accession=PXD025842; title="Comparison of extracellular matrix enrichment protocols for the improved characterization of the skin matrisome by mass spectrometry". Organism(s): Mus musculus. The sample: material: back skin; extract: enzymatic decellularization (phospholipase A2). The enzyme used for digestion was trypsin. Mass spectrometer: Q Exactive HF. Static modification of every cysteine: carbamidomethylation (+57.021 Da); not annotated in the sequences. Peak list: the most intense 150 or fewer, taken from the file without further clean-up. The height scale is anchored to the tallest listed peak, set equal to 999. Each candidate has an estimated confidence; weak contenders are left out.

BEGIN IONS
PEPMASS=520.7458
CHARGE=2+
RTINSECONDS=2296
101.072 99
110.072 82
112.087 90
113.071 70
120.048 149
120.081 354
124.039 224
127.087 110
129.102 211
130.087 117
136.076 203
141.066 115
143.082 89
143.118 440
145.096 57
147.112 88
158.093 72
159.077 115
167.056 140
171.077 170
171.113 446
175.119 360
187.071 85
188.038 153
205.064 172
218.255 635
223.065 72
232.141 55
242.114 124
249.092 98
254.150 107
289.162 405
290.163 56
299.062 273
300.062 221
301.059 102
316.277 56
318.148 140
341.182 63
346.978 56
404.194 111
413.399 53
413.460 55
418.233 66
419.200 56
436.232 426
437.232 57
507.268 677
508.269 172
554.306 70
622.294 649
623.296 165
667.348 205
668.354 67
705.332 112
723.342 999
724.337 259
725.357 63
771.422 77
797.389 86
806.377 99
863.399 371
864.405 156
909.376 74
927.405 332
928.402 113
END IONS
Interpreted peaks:
723.342: y_7
507.268: y_5
622.294: y_6
171.113: b_2
143.118: a_2
436.232: y_4
289.162: y_3
863.399: y_9-CH4SO
175.119: y_1
120.081: Imm-F
927.405: y_9
205.064: internal GM(ox)
508.269: y_5 isotope
623.296: y_6 isotope
864.405: y_9-CH4SO isotope
318.148: b_3
159.077: internal DA-CO
928.402: y_9 isotope
705.332: y_7-H2O
254.150: b_3-CH4SO
806.377: y_8-CH4SO
249.092: internal M(ox)T
112.087: Imm-R-NH3
187.071: internal DA
158.093: y_1-NH3
437.232: y_4 isotope
419.200: b_4
290.163: y_3 isotope
232.141: y_2
Candidate: LGM(ox)TDAFGGR
Confidence: almost certain
Calculated monoisotopic mass: 1039.4757 Da
Mass error: +1.3 ppm
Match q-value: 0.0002
Neutral mass: 1039.477 Da